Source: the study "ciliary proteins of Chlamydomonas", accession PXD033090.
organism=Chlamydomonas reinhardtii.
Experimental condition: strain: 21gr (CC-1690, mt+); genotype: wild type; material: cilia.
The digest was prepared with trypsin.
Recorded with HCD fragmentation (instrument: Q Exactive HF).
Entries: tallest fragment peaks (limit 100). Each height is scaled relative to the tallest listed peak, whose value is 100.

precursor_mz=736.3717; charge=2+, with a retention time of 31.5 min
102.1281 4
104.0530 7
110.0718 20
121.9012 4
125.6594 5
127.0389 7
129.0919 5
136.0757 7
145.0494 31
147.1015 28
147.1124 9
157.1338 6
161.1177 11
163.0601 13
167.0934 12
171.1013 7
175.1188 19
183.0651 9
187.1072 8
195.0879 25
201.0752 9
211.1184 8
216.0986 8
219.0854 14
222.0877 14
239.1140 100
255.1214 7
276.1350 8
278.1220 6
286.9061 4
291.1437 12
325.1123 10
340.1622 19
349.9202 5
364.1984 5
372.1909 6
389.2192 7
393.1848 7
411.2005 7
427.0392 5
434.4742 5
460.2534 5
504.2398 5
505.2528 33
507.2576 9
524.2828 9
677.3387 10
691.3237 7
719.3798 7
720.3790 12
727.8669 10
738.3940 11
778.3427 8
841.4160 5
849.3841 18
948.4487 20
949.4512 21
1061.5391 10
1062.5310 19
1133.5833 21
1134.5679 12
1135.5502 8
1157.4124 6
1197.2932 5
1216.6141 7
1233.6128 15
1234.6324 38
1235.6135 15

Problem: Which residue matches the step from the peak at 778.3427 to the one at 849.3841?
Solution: The separation is 71.0414, consistent with alanine (A) at residue mass 71.0371.

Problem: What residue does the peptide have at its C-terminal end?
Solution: R (arginine).

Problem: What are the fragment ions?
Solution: 175.1188 (y1 +R) | 505.2528 (y4 +GC[Carbamidomethyl]L) | 691.3237 (y6 +AD) | 778.3427 (y7 +S) | 849.3841 (y8 +A) | 948.4487 (y9 +V) | 1061.5391 (y10 +L) | 1233.6128 (y12 +TA) | 239.1140 (b2 +TH) | 340.1622 (b3 +T) | 411.2005 (b4 +A) | 524.2828 (b5 +L) | 1216.6141 (y12-NH3) | 677.3387 (y13-NH3(2+)) | 393.1848 (b4-H2O) | 211.1184 (a2) | 727.8669 (parent-NH3(2+)) | 110.0718 (imm(H)) | 949.4512 (y9+i)

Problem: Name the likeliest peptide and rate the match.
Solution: THTALVASADGC[Carbamidomethyl]LR
Confidence in the match: almost certain, 99%

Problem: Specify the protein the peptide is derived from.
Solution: Cilia- and flagella-associated protein 44 (CFAP44, A8J1V4), residues 375 to 388 (shared; other genes: 1).